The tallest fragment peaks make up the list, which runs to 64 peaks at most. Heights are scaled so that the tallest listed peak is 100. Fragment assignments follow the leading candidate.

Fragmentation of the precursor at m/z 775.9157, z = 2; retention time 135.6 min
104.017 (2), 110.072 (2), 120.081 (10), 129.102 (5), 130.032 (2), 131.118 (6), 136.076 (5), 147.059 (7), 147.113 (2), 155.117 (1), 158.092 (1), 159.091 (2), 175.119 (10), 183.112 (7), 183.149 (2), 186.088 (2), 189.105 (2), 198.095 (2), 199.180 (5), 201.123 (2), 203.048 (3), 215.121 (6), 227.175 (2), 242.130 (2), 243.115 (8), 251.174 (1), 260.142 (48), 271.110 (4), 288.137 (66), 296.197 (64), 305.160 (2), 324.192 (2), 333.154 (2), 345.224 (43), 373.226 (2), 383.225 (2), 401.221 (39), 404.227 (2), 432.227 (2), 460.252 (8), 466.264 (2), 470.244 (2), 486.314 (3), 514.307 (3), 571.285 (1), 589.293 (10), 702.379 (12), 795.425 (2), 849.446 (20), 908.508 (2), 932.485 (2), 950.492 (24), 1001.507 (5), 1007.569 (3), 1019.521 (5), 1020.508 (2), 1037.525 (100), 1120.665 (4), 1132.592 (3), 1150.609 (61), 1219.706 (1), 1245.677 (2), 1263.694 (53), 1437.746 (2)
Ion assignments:
120.081 → Imm-F
158.092 → y1-NH3
175.119 → y1
183.112 → IS-H2O internal
199.180 → LI-CO internal
201.123 → IS internal
227.175 → LI internal
260.142 → a2
288.137 → b2
345.224 → y3
373.226 → a3
401.221 → b3
460.252 → y4
486.314 → a4
514.307 → b4
571.285 → y5-H2O
589.293 → y5
702.379 → b6
849.446 → b7
932.485 → y8-H2O
950.492 → y8
1019.521 → y9-H2O
1020.508 → y9-NH3
1037.525 → y9
1132.592 → y10-H2O
1150.609 → y10
1245.677 → y11-H2O
1263.694 → y11
1437.746 → y12
Proposed sequence: LC[+71.0371]LISTFLEDGIR (confidence 90%)
Mods: propionamide on C2 | Formula: C69H115N17O21S | Precursor error: -0.4 ppm | Bonds covered: 11 of 12 | Order taken from the database: G11-I12

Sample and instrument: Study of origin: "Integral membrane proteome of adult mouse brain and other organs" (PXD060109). The sample was sourced from Mus musculus. Sample details: genotype: wild type; material: intestine; extract: integral membrane fraction (carbonate-extracted); time: adult. Digestion was done with trypsin.